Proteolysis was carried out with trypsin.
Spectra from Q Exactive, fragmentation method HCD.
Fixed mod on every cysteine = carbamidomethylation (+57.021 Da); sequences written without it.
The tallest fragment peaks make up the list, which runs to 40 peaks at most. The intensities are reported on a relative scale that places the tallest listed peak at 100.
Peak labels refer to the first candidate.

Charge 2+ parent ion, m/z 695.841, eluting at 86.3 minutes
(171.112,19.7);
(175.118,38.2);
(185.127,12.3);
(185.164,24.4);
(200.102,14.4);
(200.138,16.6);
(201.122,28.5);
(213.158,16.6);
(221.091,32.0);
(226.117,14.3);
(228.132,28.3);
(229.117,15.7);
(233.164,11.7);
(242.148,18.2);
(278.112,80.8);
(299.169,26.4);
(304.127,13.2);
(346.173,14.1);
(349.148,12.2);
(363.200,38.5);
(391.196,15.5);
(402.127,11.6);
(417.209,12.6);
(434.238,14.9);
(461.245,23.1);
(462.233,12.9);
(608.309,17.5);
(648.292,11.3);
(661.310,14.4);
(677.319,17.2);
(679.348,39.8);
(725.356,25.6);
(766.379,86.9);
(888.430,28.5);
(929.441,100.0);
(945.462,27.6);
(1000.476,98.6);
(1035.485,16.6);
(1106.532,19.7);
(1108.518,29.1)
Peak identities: 175.118 y1 +R; 461.245 y4 +AQS; 608.309 y5 +F; 679.348 y6 +A; 766.379 y7 +S; 929.441 y8 +Y; 1000.476 y9 +A; 221.091 b2 +YG; 278.112 b3 +G; 391.196 b4 +L; 462.233 b5 +A; 363.200 a4; 434.238 a5; 171.112 int(GL); 185.127 int(LA); 200.102 int(AQ); 228.132 int(GGL); 242.148 int(GLA); 299.169 int(GGLA)
Suggested sequence: YGGLAYSAFAQSR
Probability correct: 99%
Mods: none
Chemical formula: C63H91N17O19
Bonds covered: 9 of 12
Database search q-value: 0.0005
Neutral mass: 1389.667 Da
Order not shown by the fragments: Y1-G2, A10-S12